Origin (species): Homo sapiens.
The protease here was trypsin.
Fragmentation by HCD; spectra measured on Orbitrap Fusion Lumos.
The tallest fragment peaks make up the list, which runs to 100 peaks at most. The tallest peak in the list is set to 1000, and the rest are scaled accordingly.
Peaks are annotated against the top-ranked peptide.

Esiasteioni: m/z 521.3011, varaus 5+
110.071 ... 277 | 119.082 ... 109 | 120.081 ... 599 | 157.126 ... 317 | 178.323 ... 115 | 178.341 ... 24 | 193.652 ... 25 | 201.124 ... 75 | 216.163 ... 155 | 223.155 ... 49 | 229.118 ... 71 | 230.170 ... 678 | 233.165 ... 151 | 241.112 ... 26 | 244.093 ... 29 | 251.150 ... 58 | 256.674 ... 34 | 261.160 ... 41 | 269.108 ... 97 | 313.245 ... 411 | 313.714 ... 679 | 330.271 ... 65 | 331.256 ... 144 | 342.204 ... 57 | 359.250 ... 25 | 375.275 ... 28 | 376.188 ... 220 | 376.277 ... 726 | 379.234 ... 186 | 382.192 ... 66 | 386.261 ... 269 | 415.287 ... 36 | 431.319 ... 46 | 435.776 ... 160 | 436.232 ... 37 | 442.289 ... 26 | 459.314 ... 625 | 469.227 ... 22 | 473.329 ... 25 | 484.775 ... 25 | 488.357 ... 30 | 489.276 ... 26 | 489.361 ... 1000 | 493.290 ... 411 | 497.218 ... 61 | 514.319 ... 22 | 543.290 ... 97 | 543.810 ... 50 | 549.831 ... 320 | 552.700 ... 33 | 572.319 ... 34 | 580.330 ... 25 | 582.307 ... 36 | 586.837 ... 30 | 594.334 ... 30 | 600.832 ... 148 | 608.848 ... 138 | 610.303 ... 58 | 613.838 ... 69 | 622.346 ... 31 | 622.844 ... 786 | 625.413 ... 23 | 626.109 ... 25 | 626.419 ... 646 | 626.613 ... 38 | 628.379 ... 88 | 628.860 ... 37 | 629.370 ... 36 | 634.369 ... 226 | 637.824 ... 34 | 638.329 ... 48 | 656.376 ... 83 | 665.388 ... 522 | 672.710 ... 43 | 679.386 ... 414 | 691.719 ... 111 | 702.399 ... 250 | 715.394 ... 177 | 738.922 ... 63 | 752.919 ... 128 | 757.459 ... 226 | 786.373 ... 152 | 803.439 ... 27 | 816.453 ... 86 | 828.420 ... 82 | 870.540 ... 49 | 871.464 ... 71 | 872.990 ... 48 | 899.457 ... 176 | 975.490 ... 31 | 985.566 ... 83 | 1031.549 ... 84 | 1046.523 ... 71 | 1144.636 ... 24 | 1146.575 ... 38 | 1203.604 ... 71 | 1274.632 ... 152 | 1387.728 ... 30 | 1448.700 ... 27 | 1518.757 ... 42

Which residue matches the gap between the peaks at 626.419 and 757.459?
Measured gap 131.040 versus residue mass 131.040: a match to methionine (M).

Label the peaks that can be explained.
489.361 y2, 622.844 b10^2+, 376.277 y1, 313.714 y3^2+, 230.170 intact tag, 626.419 y3, 459.314 b2, 120.081 imm F, 679.386 b11^2+, 493.290 y6^2+, 549.831 y7^2+, 110.071 imm H, 702.399 b5, 757.459 y4, 634.369 y14^3+, 376.188 internal-FLD, 379.234 y4^2+, 715.394 y17^3+, 435.776 y5^2+, 233.165 internal-IF-CO, 752.919 b12^2+, 691.719 y16^3+, 269.108 internal-MH, 816.453 y12^2+, 985.566 y6, 201.124 internal-DL-CO, 229.118 internal-DL, 613.838 b10-H2O^2+, 382.192 internal-LMH, 497.218 internal-DLMH, 251.150 internal-HL, 342.204 internal-LDL, 543.810 b8^2+, 223.155 internal-HL-CO, 870.540 y5, 431.319 a2, 672.710 y15^3+, 261.160 internal-IF, 256.674 b3-H2O^2+, 594.334 b9^2+, 244.093 internal-AGD, 241.112 internal-MH-CO, 442.289 b2-NH3, 359.250 y1-NH3, 484.775 y6-NH3^2+

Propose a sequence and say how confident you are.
{"TK[TMT6plex]AGDLRDTGIFLDLMHLK[TMT6plex]": "99%"}